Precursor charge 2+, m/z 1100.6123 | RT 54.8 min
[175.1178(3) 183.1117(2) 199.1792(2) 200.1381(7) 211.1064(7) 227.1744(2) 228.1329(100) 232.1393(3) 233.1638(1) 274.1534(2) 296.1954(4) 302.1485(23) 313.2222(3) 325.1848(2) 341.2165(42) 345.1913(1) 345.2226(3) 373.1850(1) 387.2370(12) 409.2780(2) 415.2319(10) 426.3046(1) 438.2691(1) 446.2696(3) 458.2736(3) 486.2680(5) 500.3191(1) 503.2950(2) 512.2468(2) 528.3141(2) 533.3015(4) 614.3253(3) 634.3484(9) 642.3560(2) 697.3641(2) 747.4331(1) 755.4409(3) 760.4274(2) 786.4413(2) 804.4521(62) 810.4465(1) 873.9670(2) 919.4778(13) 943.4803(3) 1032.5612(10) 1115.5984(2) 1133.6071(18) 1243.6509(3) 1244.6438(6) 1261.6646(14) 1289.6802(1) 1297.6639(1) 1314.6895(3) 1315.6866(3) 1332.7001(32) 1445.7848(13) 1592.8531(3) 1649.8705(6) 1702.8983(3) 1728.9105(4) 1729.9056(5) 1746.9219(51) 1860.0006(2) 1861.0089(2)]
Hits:
  INILPGFIAQTLDGITSTLGR (firm)
Modified residues: none
Elemental formula: C99H166N26O30
Monoisotopic mass: 2199.2263 Da
Precursor mass error: -7.4 ppm
Explained intensity: 90%
Bonds covered: 19 of 20
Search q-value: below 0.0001
Source protein: Aspartate kinase (Fjoh_2575, A5FGQ9)
Taxon: Flavobacterium johnsoniae
Residues the ladder does not order: I1-N2
Peak identities:
[175.1178(3)(y1) 183.1117(2)(unknown) 199.1792(2)(internal IL-CO) 200.1381(7)(a2) 211.1064(7)(b2-NH3) 227.1744(2)(internal IL) 228.1329(100)(b2) 232.1393(3)(y2) 233.1638(1)(unknown) 274.1534(2)(unknown) 296.1954(4)(unknown) 302.1485(23)(internal PGF) 313.2222(3)(a3) 325.1848(2)(unknown) 341.2165(42)(b3) 345.1913(1)(unknown) 345.2226(3)(y3) 373.1850(1)(unknown) 387.2370(12)(unknown) 409.2780(2)(unknown) 415.2319(10)(internal LPGF) 426.3046(1)(unknown) 438.2691(1)(internal NILP) 446.2696(3)(y4) 458.2736(3)(unknown) 486.2680(5)(internal PGFIA) 500.3191(1)(unknown) 503.2950(2)(unknown) 512.2468(2)(unknown) 528.3141(2)(unknown) 533.3015(4)(y5) 614.3253(3)(internal PGFIAQ) 634.3484(9)(y6) 642.3560(2)(unknown) 697.3641(2)(unknown) 747.4331(1)(y7) 755.4409(3)(b7) 760.4274(2)(unknown) 786.4413(2)(y8-H2O) 804.4521(62)(y8) 810.4465(1)(unknown) 873.9670(2)(y17^2+) 919.4778(13)(y9) 943.4803(3)(unknown) 1032.5612(10)(y10) 1115.5984(2)(y11-H2O) 1133.6071(18)(y11) 1243.6509(3)(y12-H2O) 1244.6438(6)(y12-NH3) 1261.6646(14)(y12) 1289.6802(1)(unknown) 1297.6639(1)(unknown) 1314.6895(3)(y13-H2O) 1315.6866(3)(y13-NH3) 1332.7001(32)(y13) 1445.7848(13)(y14) 1592.8531(3)(y15) 1649.8705(6)(y16) 1702.8983(3)(unknown) 1728.9105(4)(y17-H2O) 1729.9056(5)(y17-NH3) 1746.9219(51)(y17) 1860.0006(2)(y18) 1861.0089(2)(y18 13C)]

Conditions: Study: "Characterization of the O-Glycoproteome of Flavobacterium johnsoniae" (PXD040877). Material from Flavobacterium johnsoniae UW101 was analysed. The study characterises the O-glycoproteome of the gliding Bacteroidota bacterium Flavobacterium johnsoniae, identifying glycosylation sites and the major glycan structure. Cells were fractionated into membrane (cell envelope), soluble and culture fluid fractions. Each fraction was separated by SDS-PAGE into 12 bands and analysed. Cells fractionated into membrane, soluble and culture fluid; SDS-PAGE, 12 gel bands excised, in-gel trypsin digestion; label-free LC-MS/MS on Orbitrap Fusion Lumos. The sample: strain: UW101; material: soluble fraction; extract: SDS-PAGE gel bands, trypsin digest. Proteolysis: trypsin. The instrument was Orbitrap Fusion Lumos.